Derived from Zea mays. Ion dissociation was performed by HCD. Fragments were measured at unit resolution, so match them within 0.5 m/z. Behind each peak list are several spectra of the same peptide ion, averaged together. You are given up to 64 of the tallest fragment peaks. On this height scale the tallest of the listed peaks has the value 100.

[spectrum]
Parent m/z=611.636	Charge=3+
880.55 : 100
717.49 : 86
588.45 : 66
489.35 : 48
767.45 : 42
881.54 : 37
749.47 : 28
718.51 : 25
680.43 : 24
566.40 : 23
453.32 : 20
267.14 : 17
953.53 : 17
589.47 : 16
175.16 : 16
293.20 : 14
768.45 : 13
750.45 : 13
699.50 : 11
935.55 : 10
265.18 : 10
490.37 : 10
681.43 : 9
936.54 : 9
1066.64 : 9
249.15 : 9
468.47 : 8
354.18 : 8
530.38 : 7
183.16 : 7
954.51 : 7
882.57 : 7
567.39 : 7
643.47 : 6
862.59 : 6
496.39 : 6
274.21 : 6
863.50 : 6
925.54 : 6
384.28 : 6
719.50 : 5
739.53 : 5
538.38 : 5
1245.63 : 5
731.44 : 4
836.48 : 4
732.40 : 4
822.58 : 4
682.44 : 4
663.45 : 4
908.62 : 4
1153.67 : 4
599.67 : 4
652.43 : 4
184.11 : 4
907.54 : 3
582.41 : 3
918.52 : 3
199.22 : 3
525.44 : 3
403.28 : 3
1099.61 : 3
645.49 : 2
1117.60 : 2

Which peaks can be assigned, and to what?
880.55 = y7, 717.49 = y6, 588.45 = y5, 489.35 = y4, 767.45 = b7, 881.54 = y7 13C, 749.47 = b7-H2O, 718.51 = y6 13C, 680.43 = b6, 566.40 = b5, 453.32 = b4, 267.14 = b2, 953.53 = b8, 589.47 = y5 13C, 175.16 = y1, 768.45 = b7 13C, 750.45 = b7-H2O 13C, 699.50 = y6-H2O, 935.55 = b8-H2O, 490.37 = y4 13C, 681.43 = b6 13C, 1066.64 = y8, 249.15 = b2-H2O, 468.47 = b8-H2O^2+, 354.18 = b3, 954.51 = b8 13C, 567.39 = b5 13C, 538.38 = a5, 1245.63 = b10, 731.44 = y12-H2O^2+, 663.45 = b6-NH3, 1153.67 = y9, 652.43 = a6, 1099.61 = b9-NH3

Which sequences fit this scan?
HESVLNSWYEVSNLR (0.99)

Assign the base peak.
m/z 880.55 is labelled y7, which refers to the last 7 residues (YEVSNLR), charge 1+.

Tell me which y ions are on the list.
y1, y4, y5, y6, y7, y8 and y9.